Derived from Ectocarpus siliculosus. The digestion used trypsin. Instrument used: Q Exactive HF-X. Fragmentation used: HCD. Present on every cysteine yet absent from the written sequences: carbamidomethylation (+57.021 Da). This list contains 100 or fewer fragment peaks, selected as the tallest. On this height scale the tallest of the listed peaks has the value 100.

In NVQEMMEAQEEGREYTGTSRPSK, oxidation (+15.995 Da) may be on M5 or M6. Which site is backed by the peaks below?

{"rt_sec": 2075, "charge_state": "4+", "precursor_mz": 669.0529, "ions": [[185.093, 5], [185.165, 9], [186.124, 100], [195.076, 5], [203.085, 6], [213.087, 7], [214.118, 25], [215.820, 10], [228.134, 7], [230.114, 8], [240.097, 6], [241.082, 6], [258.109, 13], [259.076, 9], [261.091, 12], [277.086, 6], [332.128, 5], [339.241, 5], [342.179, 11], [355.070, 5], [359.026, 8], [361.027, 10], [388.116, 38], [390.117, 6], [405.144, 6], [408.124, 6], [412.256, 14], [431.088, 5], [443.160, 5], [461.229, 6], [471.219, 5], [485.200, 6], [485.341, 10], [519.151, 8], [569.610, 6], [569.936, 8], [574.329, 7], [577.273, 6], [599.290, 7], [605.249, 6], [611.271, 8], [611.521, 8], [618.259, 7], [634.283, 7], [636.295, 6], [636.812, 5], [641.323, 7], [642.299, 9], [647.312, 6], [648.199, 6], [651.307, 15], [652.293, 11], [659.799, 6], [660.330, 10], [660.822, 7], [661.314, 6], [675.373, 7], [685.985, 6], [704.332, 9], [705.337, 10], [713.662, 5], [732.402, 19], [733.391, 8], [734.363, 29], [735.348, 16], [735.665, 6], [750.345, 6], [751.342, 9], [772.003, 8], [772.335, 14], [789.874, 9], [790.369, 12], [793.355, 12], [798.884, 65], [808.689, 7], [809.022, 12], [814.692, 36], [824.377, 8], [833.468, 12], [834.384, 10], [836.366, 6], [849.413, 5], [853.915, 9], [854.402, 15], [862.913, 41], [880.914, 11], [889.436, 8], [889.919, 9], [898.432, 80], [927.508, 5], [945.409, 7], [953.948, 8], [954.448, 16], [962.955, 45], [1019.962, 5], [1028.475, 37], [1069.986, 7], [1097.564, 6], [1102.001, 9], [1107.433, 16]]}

The modified residue is M5: NVQEM(ox)MEAQEEGREYTGTSRPSK. It is M5, and not M6, that fits b5 at 618.259, y18+++ at 685.985 and y18++ at 1028.475.

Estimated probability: 95%
Peak assignments: internal PS 185.093, a2 186.124, b2 214.118, internal VQ 228.134, internal QE-CO 230.114, internal QE-H2O 240.097, internal QE 258.109, internal EM(ox)-H2O 259.076, internal ME 261.091, internal EM(ox) 277.086, internal MEA 332.128, b3 342.179, internal EM(ox)M-H2O 390.117, internal QEM(ox) 405.144, internal EM(ox)M 408.124, b4 471.219, y5 574.329, y16+++ 599.290, b5 618.259, y11++ 641.323, y17+++ 642.299, y6 675.373, y18+++ 685.985, y7 732.402, y13++ 734.363, y14-H2O++ 789.874, y14-NH3++ 790.369, y14++ 798.884, y15-H2O++ 853.915, y15-NH3++ 854.402, y15++ 862.913, y16-H2O++ 889.436, y16-NH3++ 889.919, y16++ 898.432, y17-H2O++ 953.948, y17-NH3++ 954.448, y17++ 962.955, y18-NH3++ 1019.962, y18++ 1028.475, y19-CH4SO++ 1069.986, y19++ 1102.001